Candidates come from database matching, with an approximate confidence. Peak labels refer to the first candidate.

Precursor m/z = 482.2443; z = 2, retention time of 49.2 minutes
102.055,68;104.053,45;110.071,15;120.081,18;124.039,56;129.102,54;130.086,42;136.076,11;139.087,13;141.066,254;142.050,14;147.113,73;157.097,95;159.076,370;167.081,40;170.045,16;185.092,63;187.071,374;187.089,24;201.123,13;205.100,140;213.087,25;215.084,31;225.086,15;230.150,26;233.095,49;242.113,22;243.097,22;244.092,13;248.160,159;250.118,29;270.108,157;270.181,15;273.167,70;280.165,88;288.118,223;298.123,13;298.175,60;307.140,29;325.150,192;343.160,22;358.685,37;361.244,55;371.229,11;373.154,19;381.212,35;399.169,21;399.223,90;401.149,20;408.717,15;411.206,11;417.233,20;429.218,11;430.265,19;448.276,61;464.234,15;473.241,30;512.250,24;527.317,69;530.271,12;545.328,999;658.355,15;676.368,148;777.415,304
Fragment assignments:
- y1+, 147.113
- y2+, 248.160
- y3+, 361.244
- y4+, 448.276
- y5+, 545.328
- y5++, 273.167
- y6+, 676.368
- y7+, 777.415
- b2+, 187.071
- b3+, 288.118
- y1-H2O+, 129.102
- y1-NH3+, 130.086
- y2-H2O+, 230.150
- y4-H2O+, 430.265
- y5-H2O+, 527.317
- y6-H2O+, 658.355
- b3-H2O+, 270.108
- b4-H2O+, 401.149
- a2+, 159.076
- prec-H2O++, 473.241
- internal PS-CO, 157.097
- internal PS-H2O, 167.081
- internal PS, 185.092
- internal SI, 201.123
- internal TM-CO, 205.100
- internal TM-H2O, 215.084
- internal TM, 233.095
- internal PSI-H2O, 280.165
- internal PSI, 298.175
- internal PSIT, 399.223
- internal MPSI, 429.218
- imm. E, 102.055
- imm. M, 104.053
What it could be:
  GETMPSITK | 0.99
Modifications: none
Calculated monoisotopic mass: 962.4743 Da
Error: -0.2 ppm
Matched intensity: 80%
Bond coverage: 7 of 8
Protein match: Methylmalonate-semialdehyde/malonate-semialdehyde dehydrogenase [acylating], mitochondrial (ALDH6A1, Q02252)
Residues: 157-165
Organism: Homo sapiens
Specificity: one end was not made by the enzyme

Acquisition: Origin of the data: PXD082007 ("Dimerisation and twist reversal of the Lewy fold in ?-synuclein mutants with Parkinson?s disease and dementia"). Taxonomy: Homo sapiens. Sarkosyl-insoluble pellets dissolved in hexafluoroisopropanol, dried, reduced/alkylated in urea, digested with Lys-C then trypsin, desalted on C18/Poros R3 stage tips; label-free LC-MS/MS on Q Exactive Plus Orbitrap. Recorded for this sample: material: brain; extract: sarkosyl-insoluble fraction; method: label-free LC-MS/MS, Q Exactive Plus. Cleavage enzyme: trypsin. Precursor fragmentation: HCD.